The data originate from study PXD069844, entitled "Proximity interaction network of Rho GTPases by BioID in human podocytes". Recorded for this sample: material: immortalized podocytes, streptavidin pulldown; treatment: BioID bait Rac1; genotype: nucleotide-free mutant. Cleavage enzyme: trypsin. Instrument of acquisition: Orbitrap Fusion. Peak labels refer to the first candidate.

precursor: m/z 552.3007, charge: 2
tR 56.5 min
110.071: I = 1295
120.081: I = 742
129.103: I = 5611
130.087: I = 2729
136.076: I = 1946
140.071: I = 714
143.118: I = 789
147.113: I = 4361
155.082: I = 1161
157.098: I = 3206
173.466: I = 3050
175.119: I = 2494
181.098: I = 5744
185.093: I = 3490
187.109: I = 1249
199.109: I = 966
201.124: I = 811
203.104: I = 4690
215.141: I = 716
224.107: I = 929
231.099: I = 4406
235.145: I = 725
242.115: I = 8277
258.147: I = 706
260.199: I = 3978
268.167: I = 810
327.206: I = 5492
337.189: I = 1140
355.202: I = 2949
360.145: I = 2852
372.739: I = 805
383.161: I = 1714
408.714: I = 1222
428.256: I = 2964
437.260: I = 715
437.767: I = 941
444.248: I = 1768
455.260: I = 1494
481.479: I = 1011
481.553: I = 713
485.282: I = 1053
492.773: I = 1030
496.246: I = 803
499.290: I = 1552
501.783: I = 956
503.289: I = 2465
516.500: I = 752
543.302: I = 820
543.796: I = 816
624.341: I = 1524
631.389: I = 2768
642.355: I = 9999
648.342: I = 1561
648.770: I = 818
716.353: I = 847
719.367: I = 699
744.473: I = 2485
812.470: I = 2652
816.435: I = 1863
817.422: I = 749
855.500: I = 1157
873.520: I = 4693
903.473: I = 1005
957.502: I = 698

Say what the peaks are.
mz,ion
129.103,y1-H2O
130.087,y1-NH3
147.113,y1
203.104,a2
231.099,b2
260.199,y2
360.145,b3
372.739,y6^2
428.256,y7-H2O^2
437.260,y7^2
485.282,y4-H2O
492.773,y8-H2O^2
501.783,y8^2
503.289,y4
543.302,prec-H2O^2
543.796,prec-NH3^2
631.389,y5
716.353,b6
744.473,y6
855.500,y7-H2O
873.520,y7
957.502,b8

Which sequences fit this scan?
TEELKDQLK - 99%

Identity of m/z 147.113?
The signal at m/z 147.113 corresponds to y1, namely the last residue (K), charge 1+.

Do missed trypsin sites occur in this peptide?
1 (after K5).